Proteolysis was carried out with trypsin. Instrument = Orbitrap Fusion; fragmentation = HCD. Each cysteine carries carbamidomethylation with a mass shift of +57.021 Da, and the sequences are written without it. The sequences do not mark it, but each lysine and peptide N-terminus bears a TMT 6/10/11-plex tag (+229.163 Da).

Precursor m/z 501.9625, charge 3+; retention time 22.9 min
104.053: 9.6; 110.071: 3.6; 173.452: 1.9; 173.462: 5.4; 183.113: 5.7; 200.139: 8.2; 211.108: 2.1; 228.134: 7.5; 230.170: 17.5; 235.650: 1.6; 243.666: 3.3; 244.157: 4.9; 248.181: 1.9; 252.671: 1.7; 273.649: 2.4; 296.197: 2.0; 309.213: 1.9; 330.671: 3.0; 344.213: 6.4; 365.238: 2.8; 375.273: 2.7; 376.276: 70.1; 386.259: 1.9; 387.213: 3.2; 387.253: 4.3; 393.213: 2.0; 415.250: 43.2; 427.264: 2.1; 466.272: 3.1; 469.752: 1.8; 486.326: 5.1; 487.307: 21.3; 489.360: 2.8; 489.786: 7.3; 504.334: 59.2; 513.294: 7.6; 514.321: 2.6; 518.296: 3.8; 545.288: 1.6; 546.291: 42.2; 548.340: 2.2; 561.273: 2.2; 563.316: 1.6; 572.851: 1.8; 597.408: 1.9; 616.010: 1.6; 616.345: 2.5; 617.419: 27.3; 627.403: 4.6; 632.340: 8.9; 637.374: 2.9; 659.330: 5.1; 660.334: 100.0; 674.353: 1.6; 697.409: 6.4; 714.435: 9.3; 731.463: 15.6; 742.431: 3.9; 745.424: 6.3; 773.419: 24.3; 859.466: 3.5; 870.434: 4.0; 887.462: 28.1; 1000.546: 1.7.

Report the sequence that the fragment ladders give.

The 3+ precursor ion, m/z 501.9625, has neutral mass 1502.866 Da.

y fragments, read from the C-terminus, starting with one water and one proton (19.018):
y1 376.276: +357.258 = K(+229.16)
y2 504.334: +128.058 = Q
y3 617.419: +113.085 = L/I
y4 731.463: +114.044 = N
Whole peptide (MH+) minus the last y ion: 772.41 = a stretch of undetermined residues

The b-ion series, read from the N-terminus, with a start of 1.007 (one proton):
b1 344.213: +343.206 = N with the terminal +229.16
b2 415.250: +71.037 = A
b3 546.291: +131.041 = M
b4 660.334: +114.043 = N
b5 773.419: +113.085 = L/I
b6 887.462: +114.043 = N
b7 1000.546: +113.084 = L/I
Taking water and the last b ion from MH+ leaves 485.32 = a gap that may be K(+229.16) + Q (this step gives no order)

This spectrum was matched to NAMNLNLQK, which has a computed mass of 1502.864 Da. These steps cannot tell L from I.

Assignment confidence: firm, 99%
Matched peaks:
imm. M: 104.05
internal NL-CO: 200.14
internal NL: 228.13
tag ion: 230.17
y2-NH3++: 244.16
y2++: 252.67
y3++: 309.21
b1: 344.21
y1: 376.28
a2: 387.25
b2: 415.25
y2-H2O: 486.33
y2-NH3: 487.31
y2: 504.33
a3: 518.30
b3: 546.29
y3: 617.42
a4: 632.34
b4: 660.33
y4-NH3: 714.44
y4: 731.46
a5: 745.42
b5: 773.42
a6: 859.47
b6-NH3: 870.43
b6: 887.46
b7: 1000.55